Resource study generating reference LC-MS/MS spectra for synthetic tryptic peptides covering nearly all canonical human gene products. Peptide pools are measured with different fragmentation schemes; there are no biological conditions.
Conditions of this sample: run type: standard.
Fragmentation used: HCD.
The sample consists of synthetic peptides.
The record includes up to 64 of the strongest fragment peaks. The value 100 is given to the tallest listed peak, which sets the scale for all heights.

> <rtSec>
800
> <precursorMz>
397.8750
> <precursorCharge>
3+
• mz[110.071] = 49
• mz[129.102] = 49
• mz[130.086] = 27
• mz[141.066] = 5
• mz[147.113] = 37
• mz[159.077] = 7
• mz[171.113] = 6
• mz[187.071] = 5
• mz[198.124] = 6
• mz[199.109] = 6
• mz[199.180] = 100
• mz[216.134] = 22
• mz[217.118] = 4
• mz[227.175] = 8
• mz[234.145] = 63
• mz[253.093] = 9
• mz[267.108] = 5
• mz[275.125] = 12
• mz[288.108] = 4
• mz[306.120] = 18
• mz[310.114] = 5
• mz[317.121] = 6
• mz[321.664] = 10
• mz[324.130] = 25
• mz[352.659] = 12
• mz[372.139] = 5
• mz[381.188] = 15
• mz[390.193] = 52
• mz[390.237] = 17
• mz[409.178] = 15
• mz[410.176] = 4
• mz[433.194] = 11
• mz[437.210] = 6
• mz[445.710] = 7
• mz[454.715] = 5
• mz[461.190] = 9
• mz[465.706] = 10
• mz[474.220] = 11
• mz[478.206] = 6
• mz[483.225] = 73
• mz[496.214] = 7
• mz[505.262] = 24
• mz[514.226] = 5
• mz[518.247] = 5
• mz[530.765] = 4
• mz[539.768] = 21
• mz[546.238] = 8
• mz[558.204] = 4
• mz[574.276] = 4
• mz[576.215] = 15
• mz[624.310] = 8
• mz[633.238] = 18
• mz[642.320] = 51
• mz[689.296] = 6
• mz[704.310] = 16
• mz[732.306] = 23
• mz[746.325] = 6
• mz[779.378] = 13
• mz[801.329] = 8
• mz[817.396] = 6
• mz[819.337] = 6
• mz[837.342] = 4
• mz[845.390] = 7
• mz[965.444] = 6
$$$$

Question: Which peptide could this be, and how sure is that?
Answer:
1. LIGEHHDGVSK (99%)

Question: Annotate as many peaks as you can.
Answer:
y1	147.11
y2	234.15
y4	390.24
y5	505.26
y6	642.32
y6²⁺	321.66
y7	779.38
y7²⁺	390.19
y8²⁺	454.72
y9	965.44
y9²⁺	483.23
y10²⁺	539.77
b2	227.18
y1-H2O	129.10
y1-NH3	130.09
y2-H2O	216.13
y2-NH3	217.12
y6-H2O	624.31
y7-H2O²⁺	381.19
y8-H2O²⁺	445.71
y9-H2O²⁺	474.22
y10-H2O²⁺	530.77
a2	199.18
internal-GE-CO	159.08
internal-IG	171.11
internal-GE	187.07
internal-HD	253.09
internal-EH	267.11
internal-HH	275.13
internal-GEH-H2O	306.12
internal-HDG	310.11
internal-GEH	324.13
internal-GEHH	461.19
imm. H	110.07

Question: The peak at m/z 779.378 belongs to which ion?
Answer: m/z 779.378 represents y7, namely the last 7 residues (HHDGVSK), charge 1+.